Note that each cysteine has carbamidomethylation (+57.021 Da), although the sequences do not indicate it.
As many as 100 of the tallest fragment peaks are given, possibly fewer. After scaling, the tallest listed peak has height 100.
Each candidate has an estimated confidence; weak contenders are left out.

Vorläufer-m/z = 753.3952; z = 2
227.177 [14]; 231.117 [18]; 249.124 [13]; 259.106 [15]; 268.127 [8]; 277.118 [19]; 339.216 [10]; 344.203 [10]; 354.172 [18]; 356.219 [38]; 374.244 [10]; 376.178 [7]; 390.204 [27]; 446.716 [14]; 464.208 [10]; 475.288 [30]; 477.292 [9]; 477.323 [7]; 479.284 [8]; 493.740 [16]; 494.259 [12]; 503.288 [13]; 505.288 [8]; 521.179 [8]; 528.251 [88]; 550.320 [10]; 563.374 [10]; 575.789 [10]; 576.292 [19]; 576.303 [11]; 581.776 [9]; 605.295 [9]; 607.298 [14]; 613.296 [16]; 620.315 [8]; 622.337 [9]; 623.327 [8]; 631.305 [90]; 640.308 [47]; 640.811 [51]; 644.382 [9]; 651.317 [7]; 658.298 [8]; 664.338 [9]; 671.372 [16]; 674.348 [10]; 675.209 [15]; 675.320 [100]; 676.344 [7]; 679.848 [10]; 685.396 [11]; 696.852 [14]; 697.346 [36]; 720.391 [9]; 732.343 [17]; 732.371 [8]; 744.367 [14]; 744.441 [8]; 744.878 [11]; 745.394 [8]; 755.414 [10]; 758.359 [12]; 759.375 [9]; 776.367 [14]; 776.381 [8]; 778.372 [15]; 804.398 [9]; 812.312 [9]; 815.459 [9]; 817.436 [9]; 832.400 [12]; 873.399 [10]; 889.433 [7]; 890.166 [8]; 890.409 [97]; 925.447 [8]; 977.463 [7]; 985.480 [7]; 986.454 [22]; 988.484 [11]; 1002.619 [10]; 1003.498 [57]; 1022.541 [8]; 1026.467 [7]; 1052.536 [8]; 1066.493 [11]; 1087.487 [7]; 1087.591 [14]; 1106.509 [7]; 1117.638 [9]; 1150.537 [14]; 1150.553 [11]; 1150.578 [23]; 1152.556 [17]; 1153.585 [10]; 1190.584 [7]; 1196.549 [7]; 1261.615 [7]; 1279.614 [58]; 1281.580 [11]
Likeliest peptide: LIEFLNTFHTDR - 99%
Mods: none
Chemical formula: C69H104N18O20
Calculated mass: 1504.7674 Da
Intensity explained: 52%
Cleavages seen: 8 of 11
Measured neutral mass: 1504.776 Da
Residues whose order the peaks leave open: H9-R12
Ion assignments: y4 528.25, y5 675.32, y6 776.37, y7 890.41, y8 1003.50, y9 1150.55, y9^2 575.79, y10 1279.61, y10^2 640.31, y11^2 696.85, b2 227.18, b3 356.22, b4 503.29, y5-NH3 658.30, y6-H2O 758.36, y7-NH3 873.40, y8-H2O 985.48, y8-NH3 986.45, y8-NH3^2 493.74, y10-H2O 1261.62, y10-H2O^2 631.31, precursor-NH3^2 744.88, internal TF 249.12, internal EF-H2O 259.11, internal EF 277.12, internal IEF 390.20, y10^2 13C 640.81

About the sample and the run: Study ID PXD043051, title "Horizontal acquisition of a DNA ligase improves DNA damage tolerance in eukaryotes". This sample is of Adineta vaga origin. Recorded for this sample: material: whole animal soluble protein extract. The peptides come from proteins digested with trypsin. These spectra were measured on timsTOF Pro.